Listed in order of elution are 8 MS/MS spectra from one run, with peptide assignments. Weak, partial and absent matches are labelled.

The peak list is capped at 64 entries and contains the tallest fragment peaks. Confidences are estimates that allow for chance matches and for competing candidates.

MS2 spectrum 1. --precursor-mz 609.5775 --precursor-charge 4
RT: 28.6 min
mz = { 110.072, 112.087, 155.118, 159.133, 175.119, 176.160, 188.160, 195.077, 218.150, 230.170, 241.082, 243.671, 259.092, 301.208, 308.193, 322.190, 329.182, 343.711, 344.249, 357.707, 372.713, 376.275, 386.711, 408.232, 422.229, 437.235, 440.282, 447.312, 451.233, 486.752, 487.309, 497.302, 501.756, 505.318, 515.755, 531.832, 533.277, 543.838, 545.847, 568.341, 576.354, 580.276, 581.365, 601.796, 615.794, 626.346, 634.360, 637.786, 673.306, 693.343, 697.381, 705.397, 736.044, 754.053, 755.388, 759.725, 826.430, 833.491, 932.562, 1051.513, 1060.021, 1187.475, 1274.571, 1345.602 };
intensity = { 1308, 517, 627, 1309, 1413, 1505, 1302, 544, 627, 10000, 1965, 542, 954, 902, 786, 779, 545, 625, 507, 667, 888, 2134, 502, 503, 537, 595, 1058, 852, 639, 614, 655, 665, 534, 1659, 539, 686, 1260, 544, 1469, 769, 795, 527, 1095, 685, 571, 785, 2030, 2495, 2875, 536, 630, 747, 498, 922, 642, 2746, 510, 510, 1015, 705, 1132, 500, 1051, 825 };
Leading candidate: (tmt)-SSEITNGDAEDHK(tmt)SEK(tmt) picked at isotope +1
Assignment confidence: low, 45%
Not ruled out: (tmt)-SPGK(tmt)PMRNSGDESEEK(tmt) (very low, 15%); (tmt)-SSEITN(deam)GDAEDHK(tmt)SEK(tmt) (very low, 10%)
Fragment ions (best match): tag ion (230.17); y_1 (376.28); y_2 (505.32); H immonium (110.07); b_3 (533.28); y_2-H2O (487.31); y_5++ (543.84)

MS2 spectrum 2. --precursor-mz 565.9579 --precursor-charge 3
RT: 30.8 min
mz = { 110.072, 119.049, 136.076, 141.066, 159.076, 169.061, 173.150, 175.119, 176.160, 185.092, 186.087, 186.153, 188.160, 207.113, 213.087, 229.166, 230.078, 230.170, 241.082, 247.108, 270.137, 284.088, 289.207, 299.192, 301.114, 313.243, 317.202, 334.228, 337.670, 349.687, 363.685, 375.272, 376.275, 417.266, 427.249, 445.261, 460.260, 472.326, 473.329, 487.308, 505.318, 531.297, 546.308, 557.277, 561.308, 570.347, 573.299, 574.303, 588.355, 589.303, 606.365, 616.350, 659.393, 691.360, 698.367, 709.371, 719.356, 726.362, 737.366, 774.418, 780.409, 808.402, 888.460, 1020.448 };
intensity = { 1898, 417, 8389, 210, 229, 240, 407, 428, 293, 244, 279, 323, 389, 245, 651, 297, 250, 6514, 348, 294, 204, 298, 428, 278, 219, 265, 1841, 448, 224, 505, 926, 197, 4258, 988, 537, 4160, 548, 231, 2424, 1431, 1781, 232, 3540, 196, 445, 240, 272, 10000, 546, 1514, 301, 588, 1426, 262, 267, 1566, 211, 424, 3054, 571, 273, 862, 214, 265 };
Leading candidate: no confident match

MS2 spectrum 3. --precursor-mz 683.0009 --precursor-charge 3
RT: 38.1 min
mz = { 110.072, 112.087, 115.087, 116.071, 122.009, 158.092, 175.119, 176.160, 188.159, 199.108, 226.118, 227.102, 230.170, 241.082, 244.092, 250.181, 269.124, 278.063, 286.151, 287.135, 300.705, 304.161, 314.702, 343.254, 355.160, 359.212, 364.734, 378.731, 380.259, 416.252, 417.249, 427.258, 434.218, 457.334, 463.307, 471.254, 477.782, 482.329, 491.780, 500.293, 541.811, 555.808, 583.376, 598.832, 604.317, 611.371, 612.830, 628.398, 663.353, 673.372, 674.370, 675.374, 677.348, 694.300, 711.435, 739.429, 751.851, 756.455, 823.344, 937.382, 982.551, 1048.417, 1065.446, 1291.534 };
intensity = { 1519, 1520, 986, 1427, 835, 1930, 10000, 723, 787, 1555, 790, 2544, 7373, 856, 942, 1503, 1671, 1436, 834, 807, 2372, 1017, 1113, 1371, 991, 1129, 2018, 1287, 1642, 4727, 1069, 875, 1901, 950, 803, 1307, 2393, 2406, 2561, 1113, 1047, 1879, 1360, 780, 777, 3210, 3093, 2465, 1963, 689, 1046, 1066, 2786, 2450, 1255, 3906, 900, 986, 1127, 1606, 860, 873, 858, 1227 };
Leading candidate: [+229.1629]-LREQPEQNEC[+45.9877]QLER
Assignment confidence: fairly high, 90%
Fragment ions: y_1 (175.12); tag ion (230.17); b_4-NH3 (739.43); b_3-NH3 (611.37); b_8++ (612.83); b_9++ (677.35); b_6++ (491.78); internal PE (227.10); b_3 (628.40); y_5 (694.30); b_2-NH3 (482.33); y_1-NH3 (158.09); b_7++ (555.81); y_7 (937.38); internal PE-CO (199.11); R-NH3 immonium (112.09); b_2++ (250.18); internal C[+45.9877]Q (278.06); b_1 (343.25); b_4++ (378.73); y_10 (1291.53); y_6 (823.34); b_3++ (314.70); y_3 (417.25); y_2 (304.16); internal EQP (355.16); b_4 (756.46); internal NE (244.09); b_10++ (751.85); b_5++ (427.26); y_8-NH3 (1048.42); b_6 (982.55); y_8 (1065.45); y_2-H2O (286.15); y_2-NH3 (287.14); internal QP (226.12); b_8-NH3++ (604.32)

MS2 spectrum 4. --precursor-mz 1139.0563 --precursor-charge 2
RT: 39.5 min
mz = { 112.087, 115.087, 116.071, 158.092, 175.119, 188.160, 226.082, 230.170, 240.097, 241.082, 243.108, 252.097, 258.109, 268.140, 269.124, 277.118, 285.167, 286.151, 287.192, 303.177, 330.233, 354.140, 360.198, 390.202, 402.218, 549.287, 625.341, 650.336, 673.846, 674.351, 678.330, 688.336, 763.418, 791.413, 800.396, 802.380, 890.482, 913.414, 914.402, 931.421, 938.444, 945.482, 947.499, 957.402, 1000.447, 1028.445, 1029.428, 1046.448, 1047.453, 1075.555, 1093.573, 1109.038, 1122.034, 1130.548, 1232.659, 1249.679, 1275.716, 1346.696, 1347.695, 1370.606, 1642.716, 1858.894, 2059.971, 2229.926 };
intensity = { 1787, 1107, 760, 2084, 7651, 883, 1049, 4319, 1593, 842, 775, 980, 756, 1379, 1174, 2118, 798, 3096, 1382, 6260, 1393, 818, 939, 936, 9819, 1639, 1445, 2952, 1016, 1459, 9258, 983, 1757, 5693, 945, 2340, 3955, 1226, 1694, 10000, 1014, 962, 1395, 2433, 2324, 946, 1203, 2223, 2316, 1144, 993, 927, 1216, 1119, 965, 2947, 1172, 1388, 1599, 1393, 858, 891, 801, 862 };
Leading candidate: (tmt)-GDFELVGQRN(deam)ENQQEQR
Assignment confidence: fairly high, 90%
Precursor mass error: -0.2 ppm | Backbone bonds with an ion: 14 of 16
Fragment ions: y_7 (931.42); b_2 (402.22); b_4 (678.33); y_1 (175.12); y_2 (303.18); b_5 (791.41); tag ion (230.17); b_6 (890.48); y_2-NH3 (286.15); a_4 (650.34); y_6 (802.38); y_8 isotope (1047.45); y_8 (1046.45); internal FE (277.12); y_1-NH3 (158.09); R-NH3 immonium (112.09); a_5 (763.42); y_7-NH3 (914.40); b_3 (549.29); b_10 isotope (1347.70); internal QE-H2O (240.10); b_10++ isotope (674.35); b_7 (947.50); y_11-NH3 (1370.61); b_10 (1346.70); b_1 (287.19); y_7-H2O (913.41); y_8-NH3 (1029.43); b_8 (1075.56); precursor-NH3++ (1130.55); b_10++ (673.85); y_15++ (938.44); y_5 (688.34); y_8-H2O (1028.45); y_13++ (800.40); internal FEL (390.20); y_2-H2O (285.17); internal NQ (243.11); internal QE (258.11)

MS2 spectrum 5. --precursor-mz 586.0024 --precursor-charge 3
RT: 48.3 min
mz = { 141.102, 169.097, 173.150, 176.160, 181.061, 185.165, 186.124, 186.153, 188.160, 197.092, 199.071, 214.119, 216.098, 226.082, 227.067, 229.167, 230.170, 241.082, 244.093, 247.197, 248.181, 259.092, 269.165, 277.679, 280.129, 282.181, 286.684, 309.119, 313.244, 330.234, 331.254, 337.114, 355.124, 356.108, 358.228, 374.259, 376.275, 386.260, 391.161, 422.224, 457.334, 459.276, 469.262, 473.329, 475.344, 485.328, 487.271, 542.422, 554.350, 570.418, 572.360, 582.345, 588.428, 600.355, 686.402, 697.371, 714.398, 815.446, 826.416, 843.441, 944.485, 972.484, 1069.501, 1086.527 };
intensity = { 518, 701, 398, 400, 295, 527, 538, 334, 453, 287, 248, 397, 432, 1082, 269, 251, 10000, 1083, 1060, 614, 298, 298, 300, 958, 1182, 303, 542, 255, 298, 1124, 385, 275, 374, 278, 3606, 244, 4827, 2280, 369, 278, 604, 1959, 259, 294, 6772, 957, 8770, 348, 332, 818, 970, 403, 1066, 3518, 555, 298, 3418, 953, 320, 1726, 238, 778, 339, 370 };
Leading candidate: (tmt)-QEINEEN(-nh3)VIVK(tmt)
Assignment confidence: medium, 70%
Fragment ions: tag ion (230.17); b_2 (487.27); y_2 (475.34); y_1 (376.28); b_1 (358.23); b_3 (600.36); b_4 (714.40); a_2 (459.28); b_5 (843.44); a_1 (330.23); internal EE-H2O (241.08); internal NE-H2O (226.08); y_3 (588.43); internal NE (244.09); a_3 (572.36); a_5 (815.45); y_3-H2O (570.42); b_6 (972.48); internal N(-nh3)V-CO (169.10); y_2-H2O (457.33); a_4 (686.40); internal NE-CO (216.10); b_3-H2O (582.35); b_7 (1069.50); b_5-NH3 (826.42); internal EE (259.09); b_4-NH3 (697.37); internal N(-nh3)V (197.09); internal EEN(-nh3) (356.11); internal EN(-nh3) (227.07); b_2-H2O (469.26); internal EN(-nh3)-CO (199.07); a_6 (944.49)

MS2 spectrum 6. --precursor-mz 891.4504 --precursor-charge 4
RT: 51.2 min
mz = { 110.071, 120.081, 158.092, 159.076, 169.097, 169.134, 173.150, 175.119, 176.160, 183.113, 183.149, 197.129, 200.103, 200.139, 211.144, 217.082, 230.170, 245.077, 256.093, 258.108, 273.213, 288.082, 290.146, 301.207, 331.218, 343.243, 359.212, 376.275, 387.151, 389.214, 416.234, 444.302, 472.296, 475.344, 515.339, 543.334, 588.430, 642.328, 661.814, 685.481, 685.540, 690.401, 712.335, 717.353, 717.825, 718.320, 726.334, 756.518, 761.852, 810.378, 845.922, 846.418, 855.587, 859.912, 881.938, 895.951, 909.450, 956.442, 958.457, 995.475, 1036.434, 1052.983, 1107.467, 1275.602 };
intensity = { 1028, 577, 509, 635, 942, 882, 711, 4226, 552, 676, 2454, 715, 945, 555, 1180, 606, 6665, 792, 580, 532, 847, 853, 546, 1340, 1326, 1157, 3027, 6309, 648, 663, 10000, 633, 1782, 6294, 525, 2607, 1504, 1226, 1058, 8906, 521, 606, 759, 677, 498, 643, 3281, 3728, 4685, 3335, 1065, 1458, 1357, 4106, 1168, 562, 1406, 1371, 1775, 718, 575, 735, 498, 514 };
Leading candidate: (tmt)-ADPEHREEEEAPVVGDDEDTGAQVAPIVK(tmt) picked at isotope +2
Assignment confidence: high, 98%
Backbone bonds with an ion: 17 of 28
Fragment ions: b_2 (416.23); y_4 (685.48); tag ion (230.17); y_1 (376.28); y_2 (475.34); b_11++ (761.85); b_13++ (859.91); y_5 (756.52); b_12++ (810.38); b_10++ (726.33); internal PI-CO (183.15); y_3 (588.43); b_14++ (909.45); y_6 (855.59); b_1 (301.21); b_4 (642.33); internal PI (211.14); y_4++ (343.24); b_9++ (661.81); H immonium (110.07); internal AQ (200.10); internal AP (169.10); internal PV-CO (169.13); internal GDD (288.08); a_1 (273.21); internal DE (245.08); b_17++ (1052.98); b_16++ (995.48); internal PV (197.13); internal VGDD (387.15); internal TG (159.08); internal DT (217.08); b_10-NH3++ (717.83)

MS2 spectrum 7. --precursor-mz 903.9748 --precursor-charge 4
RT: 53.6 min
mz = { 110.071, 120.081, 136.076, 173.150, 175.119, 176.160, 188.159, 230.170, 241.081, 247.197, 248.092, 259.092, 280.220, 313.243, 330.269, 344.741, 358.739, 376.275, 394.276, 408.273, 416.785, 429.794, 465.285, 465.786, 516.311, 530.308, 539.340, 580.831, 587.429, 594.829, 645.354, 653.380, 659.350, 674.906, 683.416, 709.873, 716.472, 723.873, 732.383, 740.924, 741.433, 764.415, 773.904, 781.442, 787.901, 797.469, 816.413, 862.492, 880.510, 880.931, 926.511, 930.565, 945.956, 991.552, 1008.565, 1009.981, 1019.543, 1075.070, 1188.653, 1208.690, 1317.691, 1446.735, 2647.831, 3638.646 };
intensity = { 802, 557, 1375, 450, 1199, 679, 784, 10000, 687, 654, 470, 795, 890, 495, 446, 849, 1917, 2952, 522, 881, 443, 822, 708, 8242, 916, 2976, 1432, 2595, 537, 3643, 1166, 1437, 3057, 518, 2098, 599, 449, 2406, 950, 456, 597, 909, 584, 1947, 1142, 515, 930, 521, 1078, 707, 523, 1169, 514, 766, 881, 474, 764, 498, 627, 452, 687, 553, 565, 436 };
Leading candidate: (tmt)-K(tmt)EVDEEEEQGEEEIN(deam)K(tmt)QVQNYK(tmt) picked at isotope +1
Assignment confidence: fairly high, 90%
Backbone bonds with an ion: 20 of 21
Fragment ions: tag ion (230.17); b_4++ (465.79); b_6++ (594.83); b_7++ (659.35); b_5++ (530.31); y_1 (376.28); b_8++ (723.87); y_7++ (683.42); y_4 (781.44); b_2++ (358.74); y_3 (653.38); y_2 (539.34); Y immonium (136.08); b_4 (930.57); b_9++ (787.90); y_5 (880.51); b_10++ (816.41); y_4-NH3 (764.42); y_6 (1008.57); b_3++ (408.27); internal EE (259.09); y_6-NH3 (991.55); y_13++ (1019.54); b_11++ (880.93); internal EE-H2O (241.08); b_7 (1317.69); b_6 (1188.65); b_8 (1446.74); b_1 (587.43); y_11++ (926.51); y_7-NH3++ (674.91); y_9++ (797.47); y_14-NH3++ (1075.07); b_13++ (1009.98); y_8++ (740.92); b_2 (716.47)

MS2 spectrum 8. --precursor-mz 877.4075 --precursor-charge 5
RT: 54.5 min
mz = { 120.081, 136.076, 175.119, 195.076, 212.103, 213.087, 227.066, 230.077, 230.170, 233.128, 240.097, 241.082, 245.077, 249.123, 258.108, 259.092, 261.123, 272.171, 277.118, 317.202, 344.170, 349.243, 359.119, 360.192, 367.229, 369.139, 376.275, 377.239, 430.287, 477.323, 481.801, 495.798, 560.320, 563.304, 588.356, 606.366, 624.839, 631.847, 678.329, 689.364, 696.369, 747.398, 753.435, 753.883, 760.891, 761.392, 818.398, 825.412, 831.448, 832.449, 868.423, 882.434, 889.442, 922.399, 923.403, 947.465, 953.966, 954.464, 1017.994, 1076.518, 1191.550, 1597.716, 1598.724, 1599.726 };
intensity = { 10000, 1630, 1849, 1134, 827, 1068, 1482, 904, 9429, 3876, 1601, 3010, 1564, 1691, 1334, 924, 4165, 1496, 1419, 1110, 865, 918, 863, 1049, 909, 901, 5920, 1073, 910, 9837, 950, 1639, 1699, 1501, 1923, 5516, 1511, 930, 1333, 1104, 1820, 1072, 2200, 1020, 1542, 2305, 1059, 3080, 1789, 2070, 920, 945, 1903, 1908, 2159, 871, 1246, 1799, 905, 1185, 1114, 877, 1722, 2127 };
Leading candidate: (tmt)-HK(tmt)EHEEE(me)EEQEQEEDENPYVFEDNDFETK(tmt)
Assignment confidence: very low, 30%
Not ruled out: (tmt)-HK(tmt)EHEE(me)EEEQEQEEDENPYVFEDNDFETK(tmt) (very low, 25%); (tmt)-HK(tmt)EHEEEE(me)EQEQEEDENPYVFEDNDFETK(tmt) (very low, 15%); (tmt)-HK(tmt)EHEEEEE(me)QEQEEDENPYVFEDNDFETK(tmt) (very low, 15%)
Fragment ions (best match): F immonium (120.08); y_2 (477.32); tag ion (230.17); y_1 (376.28); y_3 (606.37); internal PY (261.12); internal PY-CO (233.13); b_9++ (825.41); internal EE-H2O (241.08); b_8++ isotope (761.39); y_4 (753.44); y_3-H2O (588.36); b_10++ (889.44); b_7++ (696.37); b_11++ isotope (954.46); b_5++ (560.32); internal FE-CO (249.12); b_4++ (495.80); Y immonium (136.08); internal EQ-H2O (240.10); internal ED (245.08); b_8++ (760.89); b_6++ (624.84); internal ED-H2O (227.07); internal FE (277.12); internal EQ (258.11); b_11++ (953.97); y_11++ (818.40); internal PYV (360.19); internal EE (259.09); b_1 (367.23); b_12++ (1017.99); internal DN (230.08); internal DEN (359.12); internal NP (212.10)

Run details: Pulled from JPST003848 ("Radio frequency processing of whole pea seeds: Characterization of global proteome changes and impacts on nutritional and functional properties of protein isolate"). The sample originates from Lathyrus oleraceus subsp. oleraceus. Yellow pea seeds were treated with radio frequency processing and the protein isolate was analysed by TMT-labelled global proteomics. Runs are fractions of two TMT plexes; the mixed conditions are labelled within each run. Sample details: material: seed protein isolate. Digested with trypsin. Fragment spectra were generated by HCD and measured on Q Exactive.